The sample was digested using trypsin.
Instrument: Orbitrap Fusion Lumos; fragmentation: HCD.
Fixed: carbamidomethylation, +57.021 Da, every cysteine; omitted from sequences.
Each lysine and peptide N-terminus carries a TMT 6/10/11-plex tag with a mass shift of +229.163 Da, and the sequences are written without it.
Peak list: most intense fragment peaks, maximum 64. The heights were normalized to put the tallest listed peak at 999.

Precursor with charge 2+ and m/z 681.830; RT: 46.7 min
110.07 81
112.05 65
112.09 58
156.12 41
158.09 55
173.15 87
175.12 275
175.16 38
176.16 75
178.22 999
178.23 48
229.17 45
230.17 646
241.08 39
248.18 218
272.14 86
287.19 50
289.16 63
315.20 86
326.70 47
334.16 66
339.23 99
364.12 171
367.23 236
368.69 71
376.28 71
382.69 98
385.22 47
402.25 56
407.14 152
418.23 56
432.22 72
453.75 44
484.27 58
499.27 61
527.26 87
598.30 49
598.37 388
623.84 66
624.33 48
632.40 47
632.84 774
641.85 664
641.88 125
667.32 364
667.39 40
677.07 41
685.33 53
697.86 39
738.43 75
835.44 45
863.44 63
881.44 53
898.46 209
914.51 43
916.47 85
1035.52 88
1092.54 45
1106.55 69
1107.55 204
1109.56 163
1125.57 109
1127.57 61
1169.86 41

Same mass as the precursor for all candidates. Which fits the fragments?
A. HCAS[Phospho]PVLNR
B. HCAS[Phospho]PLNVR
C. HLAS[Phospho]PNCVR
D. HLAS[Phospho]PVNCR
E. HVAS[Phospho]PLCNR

(A)
Count of matched b and y ions: 7 for A, 5 for B, 2 for C, 2 for D and 3 for E.

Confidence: 99%
Peak identities: 632.84 prec-H3PO4++; 230.17 intact tag; 598.37 y5; 667.32 b4-H3PO4; 175.12 y1; 367.23 b1; 898.46 y8-H3PO4; 339.23 a1; 382.69 b5-H3PO4++; 527.26 b2; 272.14 y2-NH3; 110.07 imm H; 738.43 y7-H3PO4; 432.22 b6-H3PO4++; 334.16 b4-H3PO4++; 289.16 y2; 863.44 b6-H3PO4; 499.27 a2; 112.09 imm R-NH3; 402.25 y3; 158.09 y1-NH3; 598.30 b3; 385.22 y3-NH3; 667.39 y6-H3PO4